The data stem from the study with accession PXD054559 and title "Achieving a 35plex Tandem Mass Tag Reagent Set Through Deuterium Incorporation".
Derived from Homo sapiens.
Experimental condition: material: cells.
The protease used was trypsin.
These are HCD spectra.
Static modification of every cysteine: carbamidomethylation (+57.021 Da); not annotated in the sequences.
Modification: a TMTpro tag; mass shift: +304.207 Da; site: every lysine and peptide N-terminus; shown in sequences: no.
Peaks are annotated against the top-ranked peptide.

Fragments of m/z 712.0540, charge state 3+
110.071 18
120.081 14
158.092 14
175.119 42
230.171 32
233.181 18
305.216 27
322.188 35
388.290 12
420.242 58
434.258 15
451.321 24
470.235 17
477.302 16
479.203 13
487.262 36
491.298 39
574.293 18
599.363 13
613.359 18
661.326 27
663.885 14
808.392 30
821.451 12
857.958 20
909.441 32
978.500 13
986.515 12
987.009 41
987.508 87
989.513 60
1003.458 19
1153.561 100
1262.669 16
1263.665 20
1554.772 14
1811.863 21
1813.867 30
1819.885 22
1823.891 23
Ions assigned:
120.081,imm. F
158.092,y1-NH3
175.119,y1
305.216,whole tag
420.242,b1
470.235,y5-NH3
487.262,y5
491.298,b3++
574.293,y6
613.359,b5++
661.326,y7
663.885,b6++
808.392,y8
857.958,y13++
909.441,y9
1153.561,y11
Interpretation: DKEPFTFSSPASGR
Estimated confidence: 99%
Formula: C83[13C]14H150N20[15N]4O29
Calculated monoisotopic mass: 2133.1352 Da
Matched intensity: 46%
Backbone bonds with an ion: 8 of 13
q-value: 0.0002
Protein: Transcription initiation factor TFIID subunit 2 (TAF2, Q6P1X5)
Location: 1177-1190
Precursor neutral mass: 2133.140 Da